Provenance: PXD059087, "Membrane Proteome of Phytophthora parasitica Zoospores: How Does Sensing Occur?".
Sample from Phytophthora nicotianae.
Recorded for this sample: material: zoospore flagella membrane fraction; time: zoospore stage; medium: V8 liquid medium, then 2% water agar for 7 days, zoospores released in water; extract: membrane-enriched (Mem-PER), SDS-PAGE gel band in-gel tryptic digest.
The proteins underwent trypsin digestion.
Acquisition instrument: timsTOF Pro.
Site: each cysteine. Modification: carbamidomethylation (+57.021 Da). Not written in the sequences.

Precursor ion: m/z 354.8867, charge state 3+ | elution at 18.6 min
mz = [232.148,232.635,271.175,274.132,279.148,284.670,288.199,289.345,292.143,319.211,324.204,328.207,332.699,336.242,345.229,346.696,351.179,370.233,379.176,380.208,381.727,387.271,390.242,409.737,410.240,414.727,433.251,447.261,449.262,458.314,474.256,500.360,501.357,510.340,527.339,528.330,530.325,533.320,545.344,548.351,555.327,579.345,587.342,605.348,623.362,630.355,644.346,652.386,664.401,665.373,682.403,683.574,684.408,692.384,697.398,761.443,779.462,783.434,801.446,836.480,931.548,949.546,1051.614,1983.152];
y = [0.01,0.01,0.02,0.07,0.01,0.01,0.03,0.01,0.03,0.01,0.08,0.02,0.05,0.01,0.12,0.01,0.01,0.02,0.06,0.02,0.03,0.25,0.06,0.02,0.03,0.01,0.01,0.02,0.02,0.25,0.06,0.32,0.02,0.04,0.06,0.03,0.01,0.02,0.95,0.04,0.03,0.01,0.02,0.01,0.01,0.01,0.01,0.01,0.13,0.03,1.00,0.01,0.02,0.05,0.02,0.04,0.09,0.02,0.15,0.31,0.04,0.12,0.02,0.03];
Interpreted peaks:
* 682.403 = y6
* 545.344 = y5
* 836.480 = y8
* 458.314 = y4
* 664.401 = y6-H2O
* 345.229 = y3
* 779.462 = y7
* 527.339 = y5-H2O
* 379.176 = internal GPHS
* 332.699 = y6-H2O^2
* 761.443 = y7-H2O
* 931.548 = y9-H2O
* 381.727 = y7-NH3^2
* 292.143 = internal GPH
* 665.373 = y6-NH3
* 409.737 = y8-H2O^2
* 587.342 = b6-H2O
* 328.207 = y3-NH3
* 605.348 = b6
Interpretation: LIGPHSIIGR
Confidence in the match: 0.99
Modifications: none
Formula: C48H83N15O12
Theoretical neutral mass: 1061.6346 Da
Error: +3.5 ppm
Intensity explained: 64%
Cleavages seen: 6 of 9
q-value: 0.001
Taxon: Phytophthora nicotianae
Precursor neutral mass: 1061.638 Da